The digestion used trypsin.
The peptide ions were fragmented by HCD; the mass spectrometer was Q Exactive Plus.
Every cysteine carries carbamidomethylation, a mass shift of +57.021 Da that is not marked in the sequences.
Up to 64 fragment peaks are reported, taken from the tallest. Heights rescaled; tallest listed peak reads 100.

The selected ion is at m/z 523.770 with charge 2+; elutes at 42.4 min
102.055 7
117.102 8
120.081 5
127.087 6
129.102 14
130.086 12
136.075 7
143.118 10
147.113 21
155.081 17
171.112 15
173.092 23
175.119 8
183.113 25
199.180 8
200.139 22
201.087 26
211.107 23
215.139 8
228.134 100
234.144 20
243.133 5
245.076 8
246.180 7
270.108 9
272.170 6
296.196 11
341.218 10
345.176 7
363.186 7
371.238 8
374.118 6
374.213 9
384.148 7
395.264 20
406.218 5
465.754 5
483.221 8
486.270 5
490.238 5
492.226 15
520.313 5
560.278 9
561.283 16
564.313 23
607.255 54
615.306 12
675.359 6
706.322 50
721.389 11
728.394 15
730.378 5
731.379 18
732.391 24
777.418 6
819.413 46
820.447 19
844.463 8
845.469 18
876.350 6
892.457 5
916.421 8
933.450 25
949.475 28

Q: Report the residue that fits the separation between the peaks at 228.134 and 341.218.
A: Taking the difference yields 113.084, in agreement with leucine or isoleucine (L/I), residue mass 113.084.

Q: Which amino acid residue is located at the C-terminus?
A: K = lysine.

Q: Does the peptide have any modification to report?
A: No modifications to list.

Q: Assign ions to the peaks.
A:
m/z 147.113: y1
m/z 234.144: y2
m/z 363.186: y3
m/z 492.226: y4
m/z 607.255: y5
m/z 706.322: y6
m/z 819.413: y7
m/z 933.450: y8
m/z 228.134: b2
m/z 341.218: b3
m/z 129.102: y1-H2O
m/z 130.086: y1-NH3
m/z 345.176: y3-H2O
m/z 916.421: y8-NH3
m/z 211.107: b2-NH3
m/z 200.139: a2
m/z 245.076: DE internal
m/z 374.118: DEE internal
m/z 102.055: Imm-E

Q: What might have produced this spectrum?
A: LNLVDEESK
Estimated probability: 0.99
Could also be: none close

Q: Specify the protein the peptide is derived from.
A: SAM-dependent MTase RsmB/NOP-type domain-containing protein (Mp_3g05200, A0AAF6AXL6), residues 831 to 839; it is shared, with other genes numbering 1.

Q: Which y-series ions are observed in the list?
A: y1, y2, y3, y4, y5, y6, y7 and y8.

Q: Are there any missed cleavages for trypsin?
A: It has none.

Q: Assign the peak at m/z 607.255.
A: m/z 607.255 is y5: the last 5 residues (DEESK), charge 1+.